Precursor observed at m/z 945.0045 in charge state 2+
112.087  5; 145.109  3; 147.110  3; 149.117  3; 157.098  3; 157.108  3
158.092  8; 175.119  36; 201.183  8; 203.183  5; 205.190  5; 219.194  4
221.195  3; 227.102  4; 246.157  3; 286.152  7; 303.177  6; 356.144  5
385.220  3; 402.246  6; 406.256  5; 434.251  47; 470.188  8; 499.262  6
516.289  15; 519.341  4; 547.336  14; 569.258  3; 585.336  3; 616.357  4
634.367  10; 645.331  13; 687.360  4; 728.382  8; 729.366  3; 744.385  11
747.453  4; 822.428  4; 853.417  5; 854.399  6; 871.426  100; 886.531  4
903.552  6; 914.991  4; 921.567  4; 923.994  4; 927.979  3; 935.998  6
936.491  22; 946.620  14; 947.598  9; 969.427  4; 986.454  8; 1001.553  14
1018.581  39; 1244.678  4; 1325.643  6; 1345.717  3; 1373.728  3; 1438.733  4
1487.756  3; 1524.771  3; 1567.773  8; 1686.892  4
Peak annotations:
y1 175.119
y2 246.157
y3 303.177
y4 402.246
y5 516.289
y6 645.331
y8 871.426
y9 986.454
y13++ 728.382
b1 434.251
b2 547.336
b3 634.367
b4 747.453
b5 903.552
b6 1018.581
b8 1244.678
b9 1373.728
b9++ 687.360
b10 1487.756
b10++ 744.385
b12++ 822.428
y1-H2O 157.108
y1-NH3 158.092
y3-NH3 286.152
y4-NH3 385.220
y5-NH3 499.262
y8-H2O 853.417
y8-NH3 854.399
y9-NH3 969.427
y12-NH3 1325.643
y13-NH3 1438.733
b3-H2O 616.357
b5-NH3 886.531
b6-NH3 1001.553
a1 406.256
a2 519.341
a9 1345.717
p-H2O++ 935.998
p-NH3++ 936.491
int VG 157.098
int PE 227.102
int PEE 356.144
int PEEN 470.188
int PEENV 569.258
imm(R-NH3) 112.087
Possible identities: {"[+304.2054]-EISLRDPEENVGAR": "firm, 99%"}
Chemical formula: C72[13C]7H133N24[15N]O28
Error: -0.7 ppm
Explained intensity: 84%
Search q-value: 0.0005
Protein match: Uncharacterized protein (PTTT1_LOCUS29182, A0A8J9TF49)

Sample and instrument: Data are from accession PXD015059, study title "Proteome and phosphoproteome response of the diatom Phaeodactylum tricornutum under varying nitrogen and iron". The sample was prepared from Phaeodactylum tricornutum. Sample conditions: material: cells. Proteolysis: trypsin. For these measurements the instrument was LTQ Orbitrap Velos.